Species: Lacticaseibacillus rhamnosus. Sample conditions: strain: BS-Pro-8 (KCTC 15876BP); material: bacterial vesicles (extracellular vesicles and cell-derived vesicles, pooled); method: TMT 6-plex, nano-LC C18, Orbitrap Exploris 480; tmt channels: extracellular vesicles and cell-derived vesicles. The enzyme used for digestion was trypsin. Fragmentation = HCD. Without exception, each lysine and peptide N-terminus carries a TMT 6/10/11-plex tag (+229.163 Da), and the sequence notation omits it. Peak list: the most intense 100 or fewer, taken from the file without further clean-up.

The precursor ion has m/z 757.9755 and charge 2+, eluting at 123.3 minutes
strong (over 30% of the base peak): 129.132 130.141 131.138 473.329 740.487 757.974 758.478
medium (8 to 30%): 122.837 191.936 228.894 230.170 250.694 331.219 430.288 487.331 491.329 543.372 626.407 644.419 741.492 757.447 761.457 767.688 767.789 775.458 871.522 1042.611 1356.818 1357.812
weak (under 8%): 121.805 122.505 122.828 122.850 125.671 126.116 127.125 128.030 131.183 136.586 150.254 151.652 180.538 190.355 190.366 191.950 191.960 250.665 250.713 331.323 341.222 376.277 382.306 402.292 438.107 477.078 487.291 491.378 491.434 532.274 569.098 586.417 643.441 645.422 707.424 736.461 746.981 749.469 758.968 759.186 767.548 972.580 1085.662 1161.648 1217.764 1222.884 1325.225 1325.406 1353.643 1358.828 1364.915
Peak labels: 126.116 [tag reporter] | 127.125 [tag reporter] | 129.132 [tag reporter] | 130.141 [tag reporter] | 131.138 [tag reporter] | 230.170 [tag ion] | 331.219 [b1] | 376.277 [y1] | 402.292 [a2] | 430.288 [b2] | 473.329 [y2] | 543.372 [b3] | 586.417 [y3] | 626.407 [b4-H2O] | 643.441 [y4] | 644.419 [b4] | 645.422 [b4 M+1] | 740.487 [y5] | 741.492 [y5 M+1] | 749.469 [parent-NH3^2+] | 757.974 [parent^2+] | 758.478 [parent^2+ M+1] | 775.458 [b5] | 871.522 [y6] | 972.580 [y7] | 1042.611 [b8] | 1085.662 [y8]
Rank 1: TVLTMPGLPK [0.99]
PTMs: only the fixed ones | Theoretical neutral mass: 1513.9308 Da | Matched intensity: 63% | Backbone bonds with an ion: 9 of 9 | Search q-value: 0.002 | Taxon: Lacticaseibacillus rhamnosus | Specificity: one end was not made by the enzyme